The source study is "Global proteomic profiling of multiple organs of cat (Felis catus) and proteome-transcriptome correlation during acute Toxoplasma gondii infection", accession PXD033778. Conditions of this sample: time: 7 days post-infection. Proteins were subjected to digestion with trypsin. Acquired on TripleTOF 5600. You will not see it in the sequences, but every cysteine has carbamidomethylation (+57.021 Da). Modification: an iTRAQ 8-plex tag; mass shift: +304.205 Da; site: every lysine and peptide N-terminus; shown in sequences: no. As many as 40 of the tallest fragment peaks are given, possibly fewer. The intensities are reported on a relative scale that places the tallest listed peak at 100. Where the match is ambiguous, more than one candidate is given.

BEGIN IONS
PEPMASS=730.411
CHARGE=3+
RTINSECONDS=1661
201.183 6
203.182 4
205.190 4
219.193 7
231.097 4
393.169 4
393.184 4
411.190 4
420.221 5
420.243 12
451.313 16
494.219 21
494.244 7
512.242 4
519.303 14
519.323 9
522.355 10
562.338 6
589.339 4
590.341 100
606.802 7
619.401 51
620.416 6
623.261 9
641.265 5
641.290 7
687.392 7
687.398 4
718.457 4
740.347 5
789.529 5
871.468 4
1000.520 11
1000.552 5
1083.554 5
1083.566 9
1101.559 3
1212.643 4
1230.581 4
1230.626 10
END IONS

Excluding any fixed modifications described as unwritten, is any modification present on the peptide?
No reportable modification.

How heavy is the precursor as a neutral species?
2188.211 Da, calculated as (m/z − 1.00728) × 3.

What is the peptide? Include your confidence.
DVAPPSETEVAAVPAK (99%)

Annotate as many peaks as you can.
590.341 = b3, 619.401 = y3, 451.313 = y1, 519.303 = b2, 420.243 = b1, 1000.520 = b7, 1230.626 = b9, 522.355 = y2, 1083.566 = b8-H2O, 562.338 = a3, 789.529 = y5, 871.468 = b6, 687.398 = b4, 231.097 = int(ET), 1101.559 = b8

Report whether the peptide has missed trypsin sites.
None present.

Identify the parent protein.
Microtubule-associated protein (MAP4, A0ABI8AQJ9), residues 558 to 573.

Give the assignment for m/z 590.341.
Peak at m/z 590.341, assigned b3: the first 3 residues (DVA), charge 1+.

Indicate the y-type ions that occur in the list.
y1, y2, y3 and y5.